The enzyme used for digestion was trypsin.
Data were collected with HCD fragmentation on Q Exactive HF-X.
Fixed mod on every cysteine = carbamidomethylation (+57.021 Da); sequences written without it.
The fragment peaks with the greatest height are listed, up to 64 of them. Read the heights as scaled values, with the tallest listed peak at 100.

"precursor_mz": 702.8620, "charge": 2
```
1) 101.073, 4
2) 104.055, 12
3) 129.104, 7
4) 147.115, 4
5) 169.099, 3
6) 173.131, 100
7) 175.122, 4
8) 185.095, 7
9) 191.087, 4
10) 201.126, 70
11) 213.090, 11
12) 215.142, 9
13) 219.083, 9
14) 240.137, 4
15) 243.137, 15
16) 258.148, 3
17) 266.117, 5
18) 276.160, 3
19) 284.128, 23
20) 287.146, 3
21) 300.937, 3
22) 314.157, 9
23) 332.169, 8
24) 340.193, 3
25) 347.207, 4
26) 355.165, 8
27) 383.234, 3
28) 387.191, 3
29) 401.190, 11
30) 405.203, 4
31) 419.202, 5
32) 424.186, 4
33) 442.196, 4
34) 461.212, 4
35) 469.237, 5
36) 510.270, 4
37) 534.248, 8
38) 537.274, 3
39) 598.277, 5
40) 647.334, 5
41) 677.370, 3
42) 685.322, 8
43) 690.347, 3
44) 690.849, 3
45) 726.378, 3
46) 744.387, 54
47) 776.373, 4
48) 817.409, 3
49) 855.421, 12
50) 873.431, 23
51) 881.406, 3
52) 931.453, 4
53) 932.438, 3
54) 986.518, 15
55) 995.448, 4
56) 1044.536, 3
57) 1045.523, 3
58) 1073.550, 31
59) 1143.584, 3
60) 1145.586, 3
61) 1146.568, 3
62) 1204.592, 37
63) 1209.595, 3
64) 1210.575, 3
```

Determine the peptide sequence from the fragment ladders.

The 2+ precursor at m/z 702.8620 corresponds to a neutral mass of 1403.709 Da.

y series | from C-terminus | start H2O + H+ (19.018):
y1 147.115: +128.097 = K
y2 276.160: +129.045 = E
y3 405.203: +129.043 = E
y4 534.248: +129.045 = E
y5 647.334: +113.086 = L/I
y6 744.387: +97.053 = P
y7 873.431: +129.044 = E
y8 986.518: +113.087 = L/I
y9 1073.550: +87.032 = S
y10 1204.592: +131.042 = M
End of the y ladder to MH+: 200.12 = possibly L/I + S, or T + V (order not shown)

b ions read from the N-terminal end; the starting point is a proton (1.007):
b2 201.126: +200.119 = possibly L/I + S, or T + V (order not shown)
b3 332.169: +131.043 = M
b4 419.202: +87.033 = S

These singly charged ions give only part of the sequence: [gap 200.119]MSLEPLEEEK. Mass does not tell L from I, so L stands for either.

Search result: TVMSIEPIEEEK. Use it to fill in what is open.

TV weighs 200.116, for the gap of 200.119.
Its calculated mass is 1403.685 Da, and the precursor gives 1403.709.

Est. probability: 0.99
Peak labels: a2 at 173.131; b2 at 201.126; y6 at 744.387; y10 at 1204.592; y9 at 1073.550; y7 at 873.431; int IE at 243.137; y8 at 986.518; imm(M) at 104.055; y7-H2O at 855.421; b4-H2O at 401.190; b3-H2O at 314.157; int MS at 219.083; int IE-CO at 215.142; b3 at 332.169; y4 at 534.248; y1-H2O at 129.104; b4 at 419.202; int PIEEE at 598.277; int EPIE at 469.237; y5 at 647.334; y3 at 405.203; y1 at 147.115; int MSIE at 461.212; int MS-CO at 191.087; int IEP at 340.193; y2 at 276.160; y3-H2O at 387.191; y9 2+ at 537.274; y2-H2O at 258.148; y6-H2O at 726.378